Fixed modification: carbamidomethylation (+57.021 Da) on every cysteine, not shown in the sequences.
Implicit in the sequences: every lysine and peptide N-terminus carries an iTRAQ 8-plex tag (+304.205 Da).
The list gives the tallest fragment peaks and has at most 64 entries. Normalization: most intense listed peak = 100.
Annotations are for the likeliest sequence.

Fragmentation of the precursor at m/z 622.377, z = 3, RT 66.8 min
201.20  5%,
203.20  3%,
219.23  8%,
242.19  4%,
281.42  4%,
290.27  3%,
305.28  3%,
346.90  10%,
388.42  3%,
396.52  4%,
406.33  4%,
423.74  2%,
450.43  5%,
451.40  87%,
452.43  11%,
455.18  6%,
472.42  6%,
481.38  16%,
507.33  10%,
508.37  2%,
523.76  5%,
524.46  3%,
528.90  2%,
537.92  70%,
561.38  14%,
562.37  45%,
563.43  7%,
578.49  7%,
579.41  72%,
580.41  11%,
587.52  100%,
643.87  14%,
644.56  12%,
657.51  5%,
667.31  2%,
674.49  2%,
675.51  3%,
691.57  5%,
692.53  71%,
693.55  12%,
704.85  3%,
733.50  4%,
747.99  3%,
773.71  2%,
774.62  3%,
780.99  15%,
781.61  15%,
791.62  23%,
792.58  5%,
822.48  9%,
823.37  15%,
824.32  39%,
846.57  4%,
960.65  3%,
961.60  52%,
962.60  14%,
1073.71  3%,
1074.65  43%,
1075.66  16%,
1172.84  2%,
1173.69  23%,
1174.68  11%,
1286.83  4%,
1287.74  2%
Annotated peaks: 290.27 is y2^2+ | 346.90 is y3^2+ | 406.33 is b1 | 423.74 is b5^2+ | 451.40 is y1 | 452.43 is y1 isotope | 472.42 is b6-18^2+ | 481.38 is b6^2+ | 507.33 is b2 | 508.37 is b2 isotope | 528.90 is b7-18^2+ | 537.92 is b7^2+ | 561.38 is y2-18 | 562.37 is y2-17 | 563.43 is y2-17 isotope | 578.49 is b8-18^2+ | 579.41 is y2 | 580.41 is y2 isotope | 587.52 is b8^2+ | 643.87 is b9^2+ | 674.49 is y3-18 | 675.51 is y3-17 | 692.53 is y3 | 693.55 is y3 isotope | 733.50 is b4 | 774.62 is y4-17 | 791.62 is y4 | 792.58 is y4 isotope | 846.57 is b5 | 961.60 is b6 | 962.60 is b6 isotope | 1074.65 is b7 | 1075.66 is b7 isotope | 1173.69 is b8 | 1174.68 is b8 isotope | 1286.83 is b9 | 1287.74 is b9 isotope
Leading candidate: TTPELDIVLQK (99%)
PTMs: only the fixed ones
Share of listed intensity explained: 81%
Backbone bonds with an ion: 9 of 10
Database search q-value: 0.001
Observed mass: 1864.109 Da
Residues whose order the peaks leave open: P3-E4

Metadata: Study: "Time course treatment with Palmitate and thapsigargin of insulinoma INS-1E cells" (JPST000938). In terms of species, the sample is from Rattus rattus. Conditions of this sample: material: INS-1E insulinoma cells; strain: INS-1E. Enzyme used for proteolysis: trypsin. Instrument: LTQ Orbitrap Velos, CID. The fragment scans are low resolution (about ±0.5 m/z).